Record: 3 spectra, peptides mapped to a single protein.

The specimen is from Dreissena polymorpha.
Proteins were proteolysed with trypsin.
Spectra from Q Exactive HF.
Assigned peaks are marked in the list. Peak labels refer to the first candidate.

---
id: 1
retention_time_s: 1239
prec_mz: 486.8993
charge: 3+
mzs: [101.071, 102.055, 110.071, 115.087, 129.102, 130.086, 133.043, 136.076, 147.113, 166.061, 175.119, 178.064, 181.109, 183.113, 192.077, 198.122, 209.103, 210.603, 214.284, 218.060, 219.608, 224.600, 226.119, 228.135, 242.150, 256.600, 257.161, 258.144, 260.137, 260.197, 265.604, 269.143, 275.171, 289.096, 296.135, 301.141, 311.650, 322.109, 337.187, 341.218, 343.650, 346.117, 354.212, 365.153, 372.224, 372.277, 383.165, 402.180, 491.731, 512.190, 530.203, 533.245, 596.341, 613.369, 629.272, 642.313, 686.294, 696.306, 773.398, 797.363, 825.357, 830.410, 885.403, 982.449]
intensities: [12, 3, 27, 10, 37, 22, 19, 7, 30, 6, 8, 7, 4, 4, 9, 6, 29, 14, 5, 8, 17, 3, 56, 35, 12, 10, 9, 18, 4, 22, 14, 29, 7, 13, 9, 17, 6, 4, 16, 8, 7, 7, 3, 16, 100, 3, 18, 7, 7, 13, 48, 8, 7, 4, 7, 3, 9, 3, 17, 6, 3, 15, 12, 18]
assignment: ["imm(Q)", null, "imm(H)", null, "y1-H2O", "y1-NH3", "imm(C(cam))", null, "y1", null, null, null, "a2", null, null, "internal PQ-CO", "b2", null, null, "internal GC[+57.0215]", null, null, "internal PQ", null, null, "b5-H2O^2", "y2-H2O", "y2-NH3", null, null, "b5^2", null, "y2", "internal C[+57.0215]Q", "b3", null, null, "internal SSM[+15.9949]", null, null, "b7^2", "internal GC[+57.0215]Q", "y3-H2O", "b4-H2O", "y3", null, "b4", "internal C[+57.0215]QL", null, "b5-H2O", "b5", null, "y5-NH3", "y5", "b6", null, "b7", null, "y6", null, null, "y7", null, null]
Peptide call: AHSSM[+15.9949]VGC[+57.0215]QLPQK, probability 99%
Looks chimeric with: IQVHPGGEC[+57.0215]VHAR (3+), giving y1 175.119, b2 242.150, b3 341.218, y5 642.313, y8 885.403, y9 982.449

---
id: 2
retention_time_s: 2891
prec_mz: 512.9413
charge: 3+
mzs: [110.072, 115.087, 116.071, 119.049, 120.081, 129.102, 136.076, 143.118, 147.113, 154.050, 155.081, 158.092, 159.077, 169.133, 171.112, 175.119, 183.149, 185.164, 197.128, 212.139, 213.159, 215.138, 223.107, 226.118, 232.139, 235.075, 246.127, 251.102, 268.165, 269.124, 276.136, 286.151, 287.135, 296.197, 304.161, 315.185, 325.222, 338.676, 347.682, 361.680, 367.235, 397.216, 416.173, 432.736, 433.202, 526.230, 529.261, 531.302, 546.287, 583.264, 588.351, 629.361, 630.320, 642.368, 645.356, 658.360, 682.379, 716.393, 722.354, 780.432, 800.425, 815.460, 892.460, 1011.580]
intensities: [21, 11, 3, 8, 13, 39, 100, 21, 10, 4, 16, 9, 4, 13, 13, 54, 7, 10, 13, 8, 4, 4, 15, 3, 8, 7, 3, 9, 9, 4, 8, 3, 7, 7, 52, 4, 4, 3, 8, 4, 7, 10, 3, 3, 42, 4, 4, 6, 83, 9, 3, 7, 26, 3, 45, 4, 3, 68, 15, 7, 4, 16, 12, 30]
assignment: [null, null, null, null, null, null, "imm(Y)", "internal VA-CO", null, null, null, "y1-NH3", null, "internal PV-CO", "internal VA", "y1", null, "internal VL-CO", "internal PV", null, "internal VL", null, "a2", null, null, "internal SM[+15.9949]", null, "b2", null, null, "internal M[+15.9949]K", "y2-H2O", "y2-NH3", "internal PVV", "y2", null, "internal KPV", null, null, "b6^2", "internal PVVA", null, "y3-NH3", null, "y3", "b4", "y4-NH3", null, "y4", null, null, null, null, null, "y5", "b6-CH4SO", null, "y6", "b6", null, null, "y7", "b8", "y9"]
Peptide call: YSM[+15.9949]KPVVAVLEER, probability 99%

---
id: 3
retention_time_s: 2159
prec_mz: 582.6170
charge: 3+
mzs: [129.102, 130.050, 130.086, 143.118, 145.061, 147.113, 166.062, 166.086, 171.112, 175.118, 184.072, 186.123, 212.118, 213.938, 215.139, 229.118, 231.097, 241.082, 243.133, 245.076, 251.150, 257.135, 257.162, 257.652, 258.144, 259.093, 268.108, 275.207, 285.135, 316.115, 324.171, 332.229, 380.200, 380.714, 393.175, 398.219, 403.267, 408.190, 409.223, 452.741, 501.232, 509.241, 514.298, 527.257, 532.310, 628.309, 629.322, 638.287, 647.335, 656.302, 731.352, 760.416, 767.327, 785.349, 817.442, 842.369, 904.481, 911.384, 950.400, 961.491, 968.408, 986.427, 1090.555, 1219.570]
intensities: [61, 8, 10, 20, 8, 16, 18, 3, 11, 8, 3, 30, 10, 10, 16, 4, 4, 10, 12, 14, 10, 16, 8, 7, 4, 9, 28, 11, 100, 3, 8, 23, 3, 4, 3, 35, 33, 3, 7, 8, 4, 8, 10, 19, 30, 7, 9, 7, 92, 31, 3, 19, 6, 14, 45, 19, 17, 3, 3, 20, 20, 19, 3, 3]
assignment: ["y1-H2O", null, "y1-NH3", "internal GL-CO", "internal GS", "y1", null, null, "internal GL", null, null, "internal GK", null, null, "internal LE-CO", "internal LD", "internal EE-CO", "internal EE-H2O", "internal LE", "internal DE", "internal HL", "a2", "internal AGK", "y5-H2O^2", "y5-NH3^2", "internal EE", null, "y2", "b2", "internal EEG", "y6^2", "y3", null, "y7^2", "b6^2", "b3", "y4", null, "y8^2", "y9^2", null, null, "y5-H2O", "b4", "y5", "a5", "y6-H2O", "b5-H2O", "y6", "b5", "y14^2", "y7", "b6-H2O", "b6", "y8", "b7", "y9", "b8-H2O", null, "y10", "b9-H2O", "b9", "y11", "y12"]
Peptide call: FHLEEEGSGLDEAGKK, probability 99%

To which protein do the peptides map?
Phosphoglycerate kinase (DPMN_103136, A0A9D4H9A4).

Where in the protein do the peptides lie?
YSMKPVVAVLEER (74-86), FHLEEEGSGLDEAGKK (122-137), AHSSMVGCQLPQK (170-182).

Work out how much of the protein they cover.
The coverage comes to 42 of 415 residues, or 10%.